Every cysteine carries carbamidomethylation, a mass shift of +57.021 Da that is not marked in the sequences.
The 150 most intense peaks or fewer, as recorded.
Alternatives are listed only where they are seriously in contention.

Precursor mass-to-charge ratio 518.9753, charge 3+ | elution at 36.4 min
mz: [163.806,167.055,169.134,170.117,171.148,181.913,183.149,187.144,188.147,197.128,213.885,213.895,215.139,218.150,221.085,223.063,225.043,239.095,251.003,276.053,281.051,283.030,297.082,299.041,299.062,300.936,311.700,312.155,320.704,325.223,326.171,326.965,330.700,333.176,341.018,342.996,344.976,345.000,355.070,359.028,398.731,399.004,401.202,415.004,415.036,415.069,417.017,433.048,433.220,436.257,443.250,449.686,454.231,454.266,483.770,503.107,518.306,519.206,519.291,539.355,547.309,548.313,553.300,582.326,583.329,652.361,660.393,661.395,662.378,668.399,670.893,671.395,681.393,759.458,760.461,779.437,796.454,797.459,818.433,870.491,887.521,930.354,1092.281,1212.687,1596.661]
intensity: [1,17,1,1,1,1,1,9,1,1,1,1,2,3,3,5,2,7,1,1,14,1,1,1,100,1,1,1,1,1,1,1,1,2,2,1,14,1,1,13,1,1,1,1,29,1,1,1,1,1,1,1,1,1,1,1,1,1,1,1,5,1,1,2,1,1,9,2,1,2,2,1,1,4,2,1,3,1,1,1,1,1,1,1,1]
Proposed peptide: TLKPVEQVLK[+86.0368]DAK [90%]
Molecular formula: C70H123N17O22; Error: +0.8 ppm; Explained intensity: 19%; Backbone bonds with an ion: 9 of 12
Peak identities: 218.150 (y(2)), 333.176 (y(3)), 547.309 (y(4)), 660.393 (y(5)), 330.700 (y(5) 2+), 759.458 (y(6)), 887.521 (y(7)), 1212.687 (y(10)), 670.893 (y(11) 2+), 215.139 (b(2)), 539.355 (b(5)), 668.399 (b(6)), 796.454 (b(7)), 398.731 (b(7) 2+), 870.491 (y(7)-NH3), 662.378 (y(11)-NH3 2+), 197.128 (b(2)-H2O), 325.223 (b(3)-H2O), 779.437 (b(7)-NH3), 187.144 (a(2)), 188.147 (a(2) M+1), 548.313 (y(4) M+1), 661.395 (y(5) M+1), 671.395 (y(11) 2+ M+1), 760.461 (y(6) M+1), 797.459 (b(7) M+1)

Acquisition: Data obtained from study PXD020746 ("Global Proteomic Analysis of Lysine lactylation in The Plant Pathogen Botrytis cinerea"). The sample: organism: Botrytis cinerea; strain: B05.10; material: mycelium; genotype: wild type; medium: YEPD; extract: anti-lactyllysine enriched tryptic peptides. The digest was prepared with trypsin. MS instrument: Q Exactive HF | fragmentation: HCD.